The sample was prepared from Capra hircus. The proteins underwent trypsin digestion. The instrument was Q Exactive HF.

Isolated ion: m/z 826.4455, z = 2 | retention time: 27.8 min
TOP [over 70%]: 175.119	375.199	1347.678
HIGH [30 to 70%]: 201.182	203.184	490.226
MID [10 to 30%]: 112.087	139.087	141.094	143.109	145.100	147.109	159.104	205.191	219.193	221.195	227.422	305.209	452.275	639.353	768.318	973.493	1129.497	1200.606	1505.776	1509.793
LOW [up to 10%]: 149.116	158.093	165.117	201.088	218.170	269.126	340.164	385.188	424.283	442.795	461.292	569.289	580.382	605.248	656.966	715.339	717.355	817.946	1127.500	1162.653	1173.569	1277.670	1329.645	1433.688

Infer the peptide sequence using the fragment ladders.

A neutral mass of 1650.876 Da follows from the precursor at m/z 826.4455 with charge 2+.

y series, read from the C-terminus, starting from water plus a proton (19.018):
y1 175.119: +156.101 = R
y3 375.199: +200.080 = a gap that could be A + E
y4 490.226: +115.027 = D
y5 605.248: +115.022 = D
y6 768.318: +163.070 = Y
y7 1200.606: +432.288 = K(+304.21)
Difference between MH+ and the last y ion: 451.28 = F with the terminal +304.21

Reading from the N-terminal end, the b series starts at a proton (1.007):
b1 452.275: +451.268 = F with the terminal +304.21
b(n) 1162.653: +710.378 = a stretch of undetermined residues

Reading, N- to C-terminus: [+304.2054]-FK[+304.2054]YDD<gap 200.080>R (unresolved stretches are given as masses).

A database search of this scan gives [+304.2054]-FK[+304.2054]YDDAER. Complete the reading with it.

AE accounts for the 200.080 gap (calc. 200.080).
The peptide's calculated mass is 1650.883 Da.

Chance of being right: 99%
Fragment annotation: imm R-NH3 at 112.087, y1-NH3 at 158.093, y1 at 175.119, y3 at 375.199, a1 at 424.283, b1 at 452.275, y4 at 490.226, y5 at 605.248, b5²⁺ at 639.353, y6 at 768.318, precursor-NH3²⁺ at 817.946, b4 at 1162.653, y7 at 1200.606